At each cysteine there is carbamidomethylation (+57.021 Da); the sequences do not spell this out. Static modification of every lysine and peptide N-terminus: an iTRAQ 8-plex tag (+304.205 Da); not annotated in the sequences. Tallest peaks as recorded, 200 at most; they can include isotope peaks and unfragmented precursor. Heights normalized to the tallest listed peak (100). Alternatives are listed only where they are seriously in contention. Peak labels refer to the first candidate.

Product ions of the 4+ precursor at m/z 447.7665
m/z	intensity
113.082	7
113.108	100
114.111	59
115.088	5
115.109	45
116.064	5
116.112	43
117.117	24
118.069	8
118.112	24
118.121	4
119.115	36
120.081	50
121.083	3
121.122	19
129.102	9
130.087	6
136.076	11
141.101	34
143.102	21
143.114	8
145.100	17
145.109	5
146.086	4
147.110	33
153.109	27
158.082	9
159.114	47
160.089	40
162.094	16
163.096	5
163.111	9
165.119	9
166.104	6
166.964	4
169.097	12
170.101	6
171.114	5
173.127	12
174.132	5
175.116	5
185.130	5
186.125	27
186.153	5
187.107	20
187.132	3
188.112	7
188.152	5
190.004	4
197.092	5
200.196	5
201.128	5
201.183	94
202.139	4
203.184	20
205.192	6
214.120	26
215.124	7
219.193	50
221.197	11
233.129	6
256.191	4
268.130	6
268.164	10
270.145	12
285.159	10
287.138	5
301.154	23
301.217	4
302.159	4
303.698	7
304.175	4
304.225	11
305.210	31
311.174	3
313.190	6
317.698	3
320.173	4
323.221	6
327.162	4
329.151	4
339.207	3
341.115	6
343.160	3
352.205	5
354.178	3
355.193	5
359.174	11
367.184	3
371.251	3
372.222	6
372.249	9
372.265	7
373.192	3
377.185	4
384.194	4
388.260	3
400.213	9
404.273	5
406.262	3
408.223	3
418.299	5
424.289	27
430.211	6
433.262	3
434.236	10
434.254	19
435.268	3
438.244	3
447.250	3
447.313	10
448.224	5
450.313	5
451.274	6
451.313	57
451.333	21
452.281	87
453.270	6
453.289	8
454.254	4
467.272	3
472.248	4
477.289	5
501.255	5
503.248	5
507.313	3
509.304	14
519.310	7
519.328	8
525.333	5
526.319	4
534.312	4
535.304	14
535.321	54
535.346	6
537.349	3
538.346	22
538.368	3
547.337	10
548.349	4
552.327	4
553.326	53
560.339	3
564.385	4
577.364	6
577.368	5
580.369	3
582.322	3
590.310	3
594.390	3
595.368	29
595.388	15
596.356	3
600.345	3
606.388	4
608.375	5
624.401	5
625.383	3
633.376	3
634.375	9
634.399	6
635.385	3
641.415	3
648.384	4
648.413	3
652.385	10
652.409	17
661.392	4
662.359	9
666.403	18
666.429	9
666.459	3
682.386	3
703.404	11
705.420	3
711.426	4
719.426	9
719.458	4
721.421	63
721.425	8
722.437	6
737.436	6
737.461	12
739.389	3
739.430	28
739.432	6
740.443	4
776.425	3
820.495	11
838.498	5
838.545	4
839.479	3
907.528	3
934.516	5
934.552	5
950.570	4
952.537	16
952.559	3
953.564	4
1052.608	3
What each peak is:
- 113.108: reporter ion
- 114.111: reporter ion
- 115.109: reporter ion
- 116.112: reporter ion
- 117.117: reporter ion
- 118.112: reporter ion
- 118.121: reporter ion
- 119.115: reporter ion
- 121.122: reporter ion
- 305.210: cleaved tag
- 424.289: a(1)
- 451.313: y(1)
- 452.281: b(1)
- 467.272: y(7)-NH3^2
- 525.333: a(2)
- 535.321: b(2)-H2O
- 538.346: y(2)
- 553.326: b(2)
- 577.364: y(3)-H2O
- 595.368: y(3)
- 624.401: a(3)
- 634.375: b(3)-H2O
- 648.384: y(4)-H2O
- 652.409: b(3)
- 666.403: y(4)
- 711.426: a(4)
- 719.426: y(5)-H2O
- 721.421: b(4)-H2O
- 737.436: y(5)
- 739.430: b(4)
- 820.495: b(5)-H2O
- 838.498: b(5)
- 934.516: b(6)-H2O
- 950.570: y(7)
- 952.537: b(6)
Call: FTVSVNVAAGSK [99%]
Calculated monoisotopic mass: 1787.0403 Da; Precursor error: -1.9 ppm; Bond coverage: 11 of 11

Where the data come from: The sample is from Mus musculus. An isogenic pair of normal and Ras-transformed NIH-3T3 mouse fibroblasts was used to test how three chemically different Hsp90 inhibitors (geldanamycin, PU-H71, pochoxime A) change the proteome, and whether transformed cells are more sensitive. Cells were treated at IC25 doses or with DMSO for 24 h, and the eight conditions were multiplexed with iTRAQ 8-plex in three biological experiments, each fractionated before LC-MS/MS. Sample conditions: material: cultured fibroblast cells; time: 24 h treatment; medium: DMEM with 10% fetal bovine serum; mixed in run: normal NIH-3T3 and Ras-transformed NIH-3T3 cells treated with vehicle (DMSO), geldanamycin, PU-H71 or pochoxime A. Protein digestion was performed with trypsin. Spectrometer: TripleTOF 5600.